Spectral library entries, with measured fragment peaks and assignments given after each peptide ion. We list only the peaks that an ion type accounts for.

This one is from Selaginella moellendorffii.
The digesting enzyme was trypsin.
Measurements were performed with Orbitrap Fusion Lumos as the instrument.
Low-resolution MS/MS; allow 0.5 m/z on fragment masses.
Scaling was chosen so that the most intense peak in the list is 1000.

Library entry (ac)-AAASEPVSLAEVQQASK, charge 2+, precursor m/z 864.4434
454.38[224] (b5-H2O)
561.54[252] (y5)
660.56[279] (y6)
737.05[167] (y14^2)
789.56[409] (y7)
808.23[379] (y16^2)
850.61[433] (b9-H2O)
851.54[305] (b9-H2O iso1)
855.66[807] (precursor-H2O^2)
939.75[201] (b10)
973.74[203] (y9)
1060.84[326] (y10)
1068.67[165] (b11)
1167.86[469] (b12)
1256.94[1000] (y12)
1258.00[298] (y12 iso1)
1495.04[164] (b15)
Conf.: confident, 99%

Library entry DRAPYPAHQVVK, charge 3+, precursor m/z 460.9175
343.28[162] (b3)
350.95[183] (b6^2)
389.97[745] (y7^2)
422.86[751] (y11^3)
473.58[142] (y4)
518.91[231] (b9^2)
568.62[786] (b10^2)
603.53[1000] (b5)
604.47[363] (b5 iso1)
610.56[482] (y5)
611.55[159] (y5 iso1)
618.19[651] (b11^2)
633.64[249] (y11^2)
681.65[237] (y6)
771.62[205] (b7)
778.65[254] (y7)
Conf.: confident, 99%